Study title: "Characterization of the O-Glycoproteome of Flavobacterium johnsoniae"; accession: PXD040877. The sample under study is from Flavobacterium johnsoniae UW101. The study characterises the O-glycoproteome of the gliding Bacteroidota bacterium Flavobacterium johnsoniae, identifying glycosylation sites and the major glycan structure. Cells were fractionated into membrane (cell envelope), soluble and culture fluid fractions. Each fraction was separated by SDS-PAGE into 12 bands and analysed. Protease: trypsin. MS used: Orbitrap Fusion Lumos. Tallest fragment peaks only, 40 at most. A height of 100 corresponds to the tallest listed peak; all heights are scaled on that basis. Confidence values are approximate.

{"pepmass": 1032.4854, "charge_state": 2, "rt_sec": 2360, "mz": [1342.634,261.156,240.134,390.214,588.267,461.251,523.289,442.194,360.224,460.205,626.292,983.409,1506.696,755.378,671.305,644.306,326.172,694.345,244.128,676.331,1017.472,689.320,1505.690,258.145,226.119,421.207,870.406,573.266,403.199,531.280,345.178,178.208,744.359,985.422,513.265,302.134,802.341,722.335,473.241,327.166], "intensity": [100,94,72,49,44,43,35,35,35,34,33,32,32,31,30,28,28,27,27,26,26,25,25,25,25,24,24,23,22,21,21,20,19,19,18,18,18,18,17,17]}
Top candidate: EKSDVYPDLFDTMYVNK
Probability correct: 99%
PTMs: none
Precursor error: +0.2 ppm
Protein: Beta-lactamase (Fjoh_4807, A5FAG4)
Protein positions: 168-184
Species: Flavobacterium johnsoniae
Measured neutral mass: 2062.956 Da
Order taken from the database: E1-K2, P7-L9, T12-M13, N16-K17
Identified fragments: 240.13 is b2-H2O; 244.13 is y2-NH3; 258.15 is b2; 261.16 is y2; 302.13 is int. SDV; 326.17 is int. PDL; 327.17 is b3-H2O; 345.18 is b3; 360.22 is y3; 442.19 is b4-H2O; 460.21 is b4; 473.24 is int. PDLF; 523.29 is y4; 588.27 is int. PDLFD; 694.35 is a6; 722.34 is b6; 755.38 is y6; 870.41 is y7; 1017.47 is y8; 1342.63 is y11; 1505.69 is y12; 1506.70 is y12 M+1